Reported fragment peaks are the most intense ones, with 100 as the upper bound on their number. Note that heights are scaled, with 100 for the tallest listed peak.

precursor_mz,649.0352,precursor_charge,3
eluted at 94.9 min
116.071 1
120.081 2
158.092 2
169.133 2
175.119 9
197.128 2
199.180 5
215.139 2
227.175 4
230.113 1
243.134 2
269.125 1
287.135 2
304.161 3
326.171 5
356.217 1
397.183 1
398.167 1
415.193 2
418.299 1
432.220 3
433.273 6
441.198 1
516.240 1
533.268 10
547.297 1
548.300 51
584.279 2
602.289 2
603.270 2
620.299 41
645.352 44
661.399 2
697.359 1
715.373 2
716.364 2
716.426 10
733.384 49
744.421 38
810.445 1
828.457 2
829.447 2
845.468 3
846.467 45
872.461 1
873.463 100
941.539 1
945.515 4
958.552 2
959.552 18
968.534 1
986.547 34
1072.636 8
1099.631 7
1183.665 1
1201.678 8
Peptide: [TMTpro]-QDPVELLLLSTQER, probability 99%
Elemental formula: C79[13C]7H146N20[15N]2O28 | Matched intensity: 96% | Bond coverage: 13 of 13 | Source protein: Diacylglycerol lipase-alpha (Dagla, Q5YLM1) | Protein positions: 754-767 | Neutral mass: 1944.084 Da | Residues the ladder does not order: none
Peak identities: 158.092 [y1-NH3], 169.133 [internal PV-CO], 175.119 [y1], 197.128 [internal PV], 199.180 [internal LL-CO], 215.139 [internal EL-CO], 227.175 [internal LL], 230.113 [internal TQ], 243.134 [internal EL], 287.135 [y2-NH3], 304.161 [y2], 326.171 [internal PVE], 356.217 [internal ELL], 415.193 [y3-NH3], 432.220 [y3], 433.273 [b1], 441.198 [internal DPVE], 516.240 [y4-NH3], 533.268 [y4], 548.300 [b2], 602.289 [y5-H2O], 603.270 [y5-NH3], 620.299 [y5], 645.352 [b3], 715.373 [y6-H2O], 716.364 [y6-NH3], 716.426 [a4], 733.384 [y6], 744.421 [b4], 828.457 [y7-H2O], 829.447 [y7-NH3], 845.468 [a5], 846.467 [y7], 873.463 [b5], 941.539 [y8-H2O], 958.552 [a6], 959.552 [y8], 968.534 [b6-H2O], 986.547 [b6], 1072.636 [y9], 1099.631 [b7], 1183.665 [y10-H2O], 1201.678 [y10]

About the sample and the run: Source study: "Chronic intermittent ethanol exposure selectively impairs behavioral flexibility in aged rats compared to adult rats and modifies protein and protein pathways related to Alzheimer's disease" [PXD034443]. The sample is from Rattus norvegicus. Protease: trypsin. The measurements were made on Q Exactive HF.